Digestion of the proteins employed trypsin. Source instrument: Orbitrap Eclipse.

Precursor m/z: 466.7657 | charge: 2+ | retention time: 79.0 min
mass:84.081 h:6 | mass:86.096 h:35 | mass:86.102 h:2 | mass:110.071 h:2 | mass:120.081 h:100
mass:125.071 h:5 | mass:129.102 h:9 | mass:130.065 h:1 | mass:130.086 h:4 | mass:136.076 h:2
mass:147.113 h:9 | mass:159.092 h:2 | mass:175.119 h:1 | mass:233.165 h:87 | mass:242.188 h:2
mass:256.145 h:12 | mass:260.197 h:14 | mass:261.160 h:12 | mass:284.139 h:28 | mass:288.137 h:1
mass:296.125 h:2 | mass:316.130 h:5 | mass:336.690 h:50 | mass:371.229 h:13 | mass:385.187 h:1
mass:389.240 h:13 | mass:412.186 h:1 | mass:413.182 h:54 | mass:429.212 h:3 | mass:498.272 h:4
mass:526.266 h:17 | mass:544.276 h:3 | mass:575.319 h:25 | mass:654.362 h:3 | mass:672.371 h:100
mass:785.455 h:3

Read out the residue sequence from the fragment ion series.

The neutral mass calculated from the precursor m/z 466.7657 and charge 2+ is 931.517 Da.

Stepping through the y ions from the C-terminus, beginning from water plus a proton (19.018):
y1 147.113: +128.095 = K
y2 260.197: +113.084 = L/I
y3 389.240: +129.043 = E
y4 575.319: +186.079 = W
y5 672.371: +97.052 = P
y6 785.455: +113.084 = L/I
Remainder from the last y ion to MH+: 147.07 = F

Peptide matched to the spectrum: FLPWELK, computed mass 931.517 Da. These steps cannot tell L from I.

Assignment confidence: near certain
Fragment matches:
imm(K-17): 84.081
imm(L/I): 86.096
imm(F): 120.081
y1-18: 129.102
y1-17: 130.086
y1: 147.113
imm(W): 159.092
a2: 233.165
y2-18: 242.188
int(PW-28): 256.145
y2: 260.197
b2: 261.160
int(PW): 284.139
int(WE-28): 288.137
int(WE): 316.130
y5^2: 336.690
y3-18: 371.229
y3: 389.240
int(PWE): 413.182
int(WEL): 429.212
int(LPWE): 526.266
y4: 575.319
y5-18: 654.362
y5: 672.371
y6: 785.455